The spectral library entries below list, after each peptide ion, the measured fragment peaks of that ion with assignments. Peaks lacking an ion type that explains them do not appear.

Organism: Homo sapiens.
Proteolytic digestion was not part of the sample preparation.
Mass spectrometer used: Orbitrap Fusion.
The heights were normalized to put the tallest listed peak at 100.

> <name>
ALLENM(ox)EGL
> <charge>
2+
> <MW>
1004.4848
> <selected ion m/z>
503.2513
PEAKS
	m=86.096 i=100 immonium L/I
	m=874.403 i=63 b8
	m=157.134 i=47 a2
	m=817.382 i=36 b7
	m=185.129 i=32 b2
	m=132.102 i=30 y1
	m=1005.497 i=27 precursor
	m=579.249 i=26 y5
	m=189.124 i=24 y2
	m=427.258 i=19 b4
	m=821.376 i=16 y7
	m=298.214 i=11 b3
	m=708.292 i=9 y6
	m=857.378 i=9 b8-17
	m=688.337 i=9 b6
	m=262.086 i=8 int NM(ox)
	m=391.130 i=8 int ENM(ox)
	m=465.204 i=8 y4
	m=243.135 i=7 int LE
	m=690.283 i=6 y6-18
	m=102.055 i=6 immonium E
	m=373.119 i=5 int ENM(ox)-18
	m=471.251 i=5 precursor-64^2+
	m=541.301 i=5 b5
	m=318.167 i=5 y3
//
How sure: 99%

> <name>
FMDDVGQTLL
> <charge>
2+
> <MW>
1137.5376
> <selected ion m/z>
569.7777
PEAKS
	m=86.097 i=100 immonium L/I
	m=989.448 i=57 b9-18
	m=876.363 i=37 b8-18
	m=1007.454 i=20 b9
	m=132.103 i=19 y1
	m=120.081 i=19 immonium F
	m=894.372 i=18 b8
	m=531.319 i=16 y5
	m=608.243 i=16 b5
	m=251.123 i=11 a2
	m=346.235 i=11 y3
	m=793.330 i=10 b7
	m=245.188 i=9 y2
	m=215.140 i=9 int TL
	m=509.173 i=8 b4
	m=279.118 i=7 b2
//
How sure: 99%

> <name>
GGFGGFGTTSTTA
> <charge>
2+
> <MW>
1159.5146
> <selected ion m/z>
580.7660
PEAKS
	m=1053.470 i=100 b12-18
	m=120.080 i=70 immonium F
	m=191.102 i=47 y2
	m=952.414 i=45 b11-18
	m=970.430 i=29 b11
	m=523.231 i=25 b6
	m=262.118 i=15 b3
	m=638.298 i=15 y7
	m=899.407 i=14 y10
	m=764.339 i=13 b9-18
	m=663.288 i=12 b8-18
	m=851.370 i=11 b10-18
	m=782.343 i=10 b9
	m=681.300 i=10 b8
	m=869.378 i=10 b10
	m=842.392 i=10 y9
	m=203.102 i=10 int TT
	m=376.162 i=9 b5
	m=319.140 i=9 b4
	m=505.217 i=9 b6-18
	m=348.168 i=8 a5
//
How sure: 99%

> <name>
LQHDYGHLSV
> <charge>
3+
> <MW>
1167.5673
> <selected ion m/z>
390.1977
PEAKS
	m=1168.574 i=100 precursor
	m=1051.496 i=39 b9
	m=110.071 i=23 immonium H
	m=851.380 i=19 b7
	m=86.096 i=19 immonium L/I
	m=1038.467 i=16 y9-17
	m=823.383 i=12 a7
	m=1033.483 i=11 b9-18
	m=964.463 i=8 b8
	m=1055.491 i=8 y9
	m=205.118 i=6 y2
	m=519.244 i=5 y9-18^2+
	m=118.086 i=5 y1
	m=473.178 i=3 int HDYG
	m=714.320 i=3 b6
	m=927.430 i=3 y8
	m=136.075 i=3 immonium Y
	m=253.093 i=3 int HD
	m=358.150 i=2 int YGH
//
How sure: 99%

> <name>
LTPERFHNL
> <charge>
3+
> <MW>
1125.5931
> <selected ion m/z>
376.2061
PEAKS
	m=912.466 i=100 y7
	m=86.096 i=35 immonium L/I
	m=1013.517 i=20 y8
	m=667.332 i=14 int PERFH
	m=187.145 i=14 a2
	m=215.140 i=9 b2
	m=110.071 i=8 immonium H
	m=895.446 i=4 y7-17
	m=84.045 i=4 immonium E-18
	m=383.205 i=4 y3
	m=1126.596 i=4 precursor
	m=815.416 i=3 y6
	m=120.081 i=2 immonium F
	m=102.055 i=2 immonium E
	m=686.372 i=2 y5
//
How sure: 99%

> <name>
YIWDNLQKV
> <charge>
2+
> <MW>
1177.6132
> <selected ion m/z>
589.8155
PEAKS
	m=1178.622 i=100 precursor
	m=902.473 i=48 y7
	m=249.160 i=22 a2
	m=136.076 i=18 immonium Y
	m=277.155 i=8 b2
	m=86.096 i=7 immonium L/I
	m=716.394 i=6 y6
	m=159.092 i=6 immonium W
	m=933.446 i=5 b7
	m=1061.543 i=4 b8
	m=885.447 i=4 y7-17
	m=246.182 i=4 y2
	m=416.157 i=3 int WDN
	m=601.369 i=2 y5
	m=529.241 i=2 int IWDN
	m=1015.558 i=2 y8
	m=302.114 i=2 int WD
	m=84.081 i=2 immonium K-17
	m=230.078 i=2 int DN
	m=916.419 i=2 b7-17
	m=357.214 i=2 y3-17
//
How sure: 99%